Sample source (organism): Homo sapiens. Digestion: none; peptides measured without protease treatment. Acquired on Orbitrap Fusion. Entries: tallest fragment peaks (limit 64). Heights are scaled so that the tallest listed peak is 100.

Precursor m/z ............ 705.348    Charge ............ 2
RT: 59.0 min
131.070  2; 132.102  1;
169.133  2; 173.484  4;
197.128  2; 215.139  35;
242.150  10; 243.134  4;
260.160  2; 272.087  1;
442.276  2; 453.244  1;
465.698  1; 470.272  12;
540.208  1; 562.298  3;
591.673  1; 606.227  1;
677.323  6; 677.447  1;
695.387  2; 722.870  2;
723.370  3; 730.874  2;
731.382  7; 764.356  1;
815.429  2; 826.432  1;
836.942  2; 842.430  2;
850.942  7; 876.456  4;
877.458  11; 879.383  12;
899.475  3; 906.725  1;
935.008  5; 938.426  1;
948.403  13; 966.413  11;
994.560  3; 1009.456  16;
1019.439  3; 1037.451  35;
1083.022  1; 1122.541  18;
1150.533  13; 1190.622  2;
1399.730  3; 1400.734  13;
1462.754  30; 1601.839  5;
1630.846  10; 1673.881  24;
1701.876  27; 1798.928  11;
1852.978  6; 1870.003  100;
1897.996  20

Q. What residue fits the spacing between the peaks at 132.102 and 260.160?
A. Delta = 128.058; match: glutamine (Q) (residue mass 128.059).

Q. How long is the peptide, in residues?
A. It contains 12 residues.

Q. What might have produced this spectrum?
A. RIYEDSDSALQL
Conf.: 99%
Other possibilities: none in contention

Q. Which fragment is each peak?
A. 132.102 = y1; 242.150 = y2-H2O; 243.134 = y2-NH3; 260.160 = y2; 562.298 = b4; 677.323 = b5; 764.356 = b6; 879.383 = b7; 948.403 = b8-H2O; 966.413 = b8; 1009.456 = a9; 1019.439 = b9-H2O; 1037.451 = b9; 1122.541 = a10; 1150.533 = b10

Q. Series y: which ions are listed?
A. y1 and y2.